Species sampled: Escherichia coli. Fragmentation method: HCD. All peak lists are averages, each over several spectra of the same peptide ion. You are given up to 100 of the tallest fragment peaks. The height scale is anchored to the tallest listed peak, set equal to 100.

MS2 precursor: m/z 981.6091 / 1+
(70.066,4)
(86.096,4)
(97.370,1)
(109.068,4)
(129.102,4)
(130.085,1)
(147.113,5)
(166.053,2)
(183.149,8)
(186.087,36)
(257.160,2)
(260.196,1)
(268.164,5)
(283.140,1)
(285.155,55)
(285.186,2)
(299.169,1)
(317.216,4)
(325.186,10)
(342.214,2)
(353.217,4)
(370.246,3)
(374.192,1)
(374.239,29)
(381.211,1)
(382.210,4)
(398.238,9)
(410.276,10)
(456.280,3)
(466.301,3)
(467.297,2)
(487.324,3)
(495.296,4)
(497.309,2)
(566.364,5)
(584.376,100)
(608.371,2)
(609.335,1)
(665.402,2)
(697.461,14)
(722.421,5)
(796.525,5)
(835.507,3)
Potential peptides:
1. GQVLPIGGLK [high, 99%]
Calculated mass: 980.6019 Da; Bonds covered: 8 of 9; Source protein: Lon protease (lon, P0A9M0); Position in protein: 711-720; Order not shown by the fragments: G1-Q2
Marked peaks: y6 = 584.38; b3 = 285.16; b2 = 186.09; y4 = 374.24; y7 = 697.46; int(PIGG) = 325.19; b4 = 398.24; y1 = 147.11; int(PIG) = 268.16; y8 = 796.53; b8 = 722.42; y3 = 317.22; b5 = 495.30; y1-H2O = 129.10; P immonium = 70.07; L/I immonium = 86.10; a4 = 370.25; y5 = 487.32; b9 = 835.51; a5 = 467.30; b6 = 608.37; a3 = 257.16; b7 = 665.40; y2 = 260.20